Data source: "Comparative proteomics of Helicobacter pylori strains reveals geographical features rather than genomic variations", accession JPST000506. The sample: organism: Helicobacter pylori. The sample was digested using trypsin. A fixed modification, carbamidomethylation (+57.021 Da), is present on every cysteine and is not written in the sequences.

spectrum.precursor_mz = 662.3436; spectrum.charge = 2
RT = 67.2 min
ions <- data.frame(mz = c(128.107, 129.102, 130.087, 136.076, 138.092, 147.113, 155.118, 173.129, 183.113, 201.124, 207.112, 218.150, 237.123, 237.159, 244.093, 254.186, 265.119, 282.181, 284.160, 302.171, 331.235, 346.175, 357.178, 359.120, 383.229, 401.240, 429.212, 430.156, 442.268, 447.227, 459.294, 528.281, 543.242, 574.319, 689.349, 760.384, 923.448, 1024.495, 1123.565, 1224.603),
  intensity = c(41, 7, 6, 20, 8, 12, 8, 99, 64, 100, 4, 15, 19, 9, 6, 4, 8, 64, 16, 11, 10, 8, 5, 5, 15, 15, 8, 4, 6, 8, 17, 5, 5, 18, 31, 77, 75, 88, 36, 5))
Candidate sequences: {"VTVTYADDQLAK": "99%"}
PTMs: none
Calculated mass: 1322.6718 Da
Share of listed intensity explained: 89%
Backbone bonds with an ion: 11 of 11
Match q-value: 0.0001
Organism: Helicobacter pylori
Neutral mass: 1322.673 Da
Residues whose order the peaks leave open: none
Annotation: b2 201.124; a2 173.129; y9 1024.495; y7 760.384; y8 923.448; b2-H2O 183.113; b3-H2O 282.181; y10 1123.565; y6 689.349; imm. Y 136.076; internal TY-CO 237.123; y5 574.319; y4 459.294; internal TVT-H2O 284.160; b4-H2O 383.229; y2 218.150; b4 401.240; y1 147.113; internal TVT 302.171; y3 331.235; internal TY 265.119; y1-H2O 129.102; internal DQ 244.093; y4-NH3 442.268; y1-NH3 130.087; y11 1224.603; internal DDQ 359.120; internal DQL 357.178; internal ADDQ 430.156